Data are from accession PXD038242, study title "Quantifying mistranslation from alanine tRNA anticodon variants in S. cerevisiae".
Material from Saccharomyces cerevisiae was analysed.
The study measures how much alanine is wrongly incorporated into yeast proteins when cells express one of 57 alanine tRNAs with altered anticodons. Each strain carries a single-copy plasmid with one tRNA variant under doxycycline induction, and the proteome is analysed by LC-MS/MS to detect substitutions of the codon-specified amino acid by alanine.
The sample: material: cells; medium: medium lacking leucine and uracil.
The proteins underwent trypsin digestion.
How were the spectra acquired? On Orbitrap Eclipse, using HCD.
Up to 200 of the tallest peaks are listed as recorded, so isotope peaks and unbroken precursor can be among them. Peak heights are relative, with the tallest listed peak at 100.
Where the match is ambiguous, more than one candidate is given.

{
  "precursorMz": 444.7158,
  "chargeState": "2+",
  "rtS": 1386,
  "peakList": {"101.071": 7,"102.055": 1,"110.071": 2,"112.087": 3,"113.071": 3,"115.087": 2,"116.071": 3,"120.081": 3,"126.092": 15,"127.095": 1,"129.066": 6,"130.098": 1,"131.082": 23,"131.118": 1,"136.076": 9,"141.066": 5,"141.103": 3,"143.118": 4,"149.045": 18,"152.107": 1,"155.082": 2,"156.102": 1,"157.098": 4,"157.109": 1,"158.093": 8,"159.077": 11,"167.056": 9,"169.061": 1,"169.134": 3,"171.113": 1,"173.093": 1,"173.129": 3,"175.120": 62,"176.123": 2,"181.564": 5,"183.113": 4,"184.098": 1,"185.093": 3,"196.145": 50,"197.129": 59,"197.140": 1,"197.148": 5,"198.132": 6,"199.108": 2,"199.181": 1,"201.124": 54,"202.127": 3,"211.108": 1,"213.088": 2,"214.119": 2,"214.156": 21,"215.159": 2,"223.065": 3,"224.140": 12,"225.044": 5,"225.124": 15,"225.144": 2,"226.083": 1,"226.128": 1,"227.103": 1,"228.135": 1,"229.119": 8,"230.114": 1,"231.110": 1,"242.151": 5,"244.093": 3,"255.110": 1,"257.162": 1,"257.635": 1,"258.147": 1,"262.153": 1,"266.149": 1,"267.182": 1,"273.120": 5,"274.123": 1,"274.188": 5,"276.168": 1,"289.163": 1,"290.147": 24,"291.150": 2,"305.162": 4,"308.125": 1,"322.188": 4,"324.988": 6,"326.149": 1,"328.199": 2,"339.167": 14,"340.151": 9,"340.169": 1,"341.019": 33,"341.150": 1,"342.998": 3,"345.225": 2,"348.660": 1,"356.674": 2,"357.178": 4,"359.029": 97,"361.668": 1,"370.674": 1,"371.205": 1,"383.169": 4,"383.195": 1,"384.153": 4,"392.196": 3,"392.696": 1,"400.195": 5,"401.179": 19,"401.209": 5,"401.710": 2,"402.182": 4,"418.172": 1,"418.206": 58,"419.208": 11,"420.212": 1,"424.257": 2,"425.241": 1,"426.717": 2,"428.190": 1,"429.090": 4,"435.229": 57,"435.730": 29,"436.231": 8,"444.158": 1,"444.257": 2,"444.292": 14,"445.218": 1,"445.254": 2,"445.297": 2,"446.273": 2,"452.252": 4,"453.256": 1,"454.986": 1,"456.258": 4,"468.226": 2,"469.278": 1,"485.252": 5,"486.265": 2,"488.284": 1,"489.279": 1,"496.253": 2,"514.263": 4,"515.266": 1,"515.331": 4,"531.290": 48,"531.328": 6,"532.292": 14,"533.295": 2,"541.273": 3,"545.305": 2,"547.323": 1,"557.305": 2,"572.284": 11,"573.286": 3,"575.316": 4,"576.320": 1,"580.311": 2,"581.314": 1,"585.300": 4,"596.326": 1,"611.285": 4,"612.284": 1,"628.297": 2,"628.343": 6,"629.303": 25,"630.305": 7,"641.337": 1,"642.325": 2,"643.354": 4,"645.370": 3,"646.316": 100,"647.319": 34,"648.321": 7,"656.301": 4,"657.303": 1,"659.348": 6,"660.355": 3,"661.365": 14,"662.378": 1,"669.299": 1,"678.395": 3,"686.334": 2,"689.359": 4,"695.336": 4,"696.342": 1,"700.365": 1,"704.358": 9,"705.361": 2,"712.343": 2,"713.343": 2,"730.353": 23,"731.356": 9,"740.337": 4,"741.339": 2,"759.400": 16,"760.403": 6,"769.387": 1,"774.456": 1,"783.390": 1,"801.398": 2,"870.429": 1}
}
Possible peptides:
  SATGSYFR, confident, 99%
Mods: none
Calculated monoisotopic mass: 887.4137 Da
Share of listed intensity explained: 16%
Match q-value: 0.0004
Protein's organism: Saccharomyces cerevisiae
Precursor neutral mass: 887.417 Da
Order not fixed by the main ion series: none
Ions assigned: 112.087 (immonium R-NH3); 120.081 (immonium F); 131.082 (a2); 136.076 (immonium Y); 141.066 (b2-H2O); 157.109 (y1-H2O); 158.093 (y1-NH3); 159.077 (b2); 175.120 (y1); 176.123 (y1 isotope); 305.162 (y2-NH3); 322.188 (y2); 356.674 (y6-H2O++); 392.196 (y7-H2O++); 392.696 (y7-H2O++ isotope); 468.226 (y3-NH3); 485.252 (y3); 572.284 (y4); 573.286 (y4 isotope); 629.303 (y5); 630.305 (y5 isotope); 712.343 (y6-H2O); 730.353 (y6); 731.356 (y6 isotope); 801.398 (y7)